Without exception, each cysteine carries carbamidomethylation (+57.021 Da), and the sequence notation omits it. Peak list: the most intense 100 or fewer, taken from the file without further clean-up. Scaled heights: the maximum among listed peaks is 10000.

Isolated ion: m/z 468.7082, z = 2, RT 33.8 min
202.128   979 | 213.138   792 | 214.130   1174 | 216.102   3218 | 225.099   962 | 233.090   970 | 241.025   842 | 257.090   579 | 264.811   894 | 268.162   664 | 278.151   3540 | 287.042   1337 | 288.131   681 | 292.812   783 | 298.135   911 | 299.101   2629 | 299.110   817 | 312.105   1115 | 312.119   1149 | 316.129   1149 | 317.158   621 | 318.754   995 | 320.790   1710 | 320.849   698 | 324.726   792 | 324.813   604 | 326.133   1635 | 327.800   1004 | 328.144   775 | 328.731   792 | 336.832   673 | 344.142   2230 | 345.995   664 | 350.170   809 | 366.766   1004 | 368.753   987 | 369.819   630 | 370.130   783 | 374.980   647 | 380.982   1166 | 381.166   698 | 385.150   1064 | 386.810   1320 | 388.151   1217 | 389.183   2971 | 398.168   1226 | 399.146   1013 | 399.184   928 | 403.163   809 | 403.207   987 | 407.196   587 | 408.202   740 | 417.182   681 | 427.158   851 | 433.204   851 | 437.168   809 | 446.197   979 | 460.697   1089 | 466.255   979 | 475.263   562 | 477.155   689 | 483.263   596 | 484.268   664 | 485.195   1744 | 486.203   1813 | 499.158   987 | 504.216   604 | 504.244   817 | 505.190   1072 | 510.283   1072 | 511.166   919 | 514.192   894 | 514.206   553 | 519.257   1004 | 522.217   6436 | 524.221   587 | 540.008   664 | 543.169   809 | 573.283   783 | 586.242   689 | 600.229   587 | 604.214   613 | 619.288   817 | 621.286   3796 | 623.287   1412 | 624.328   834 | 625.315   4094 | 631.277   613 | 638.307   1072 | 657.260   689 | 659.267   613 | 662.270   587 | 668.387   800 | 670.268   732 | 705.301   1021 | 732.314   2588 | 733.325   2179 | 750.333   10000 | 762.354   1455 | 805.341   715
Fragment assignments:
y2	278.151
a2	288.131
b2	316.129
internal EVD-H2O	326.133
internal EVD	344.142
y3-H2O	389.183
y3	407.196
y4-H2O	504.216
y4-NH3	505.190
y4	522.217
y5	621.286
b5	659.267
y6-H2O	732.314
y6	750.333
Peptide: WEVDEMK
Match probability: 0.99
Mods: none
Theoretical neutral mass: 935.4059 Da
Mass error: -4.3 ppm
Cleavages seen: 5 of 6
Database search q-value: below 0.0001
Residues whose order the peaks leave open: M6-K7

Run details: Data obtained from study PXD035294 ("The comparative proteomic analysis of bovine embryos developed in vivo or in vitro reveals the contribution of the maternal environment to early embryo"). The sample material stems from Bos taurus. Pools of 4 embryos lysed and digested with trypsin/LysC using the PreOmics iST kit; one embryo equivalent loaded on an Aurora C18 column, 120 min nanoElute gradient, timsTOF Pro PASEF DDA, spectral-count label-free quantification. The peptides result from digestion with trypsin. Source instrument: timsTOF.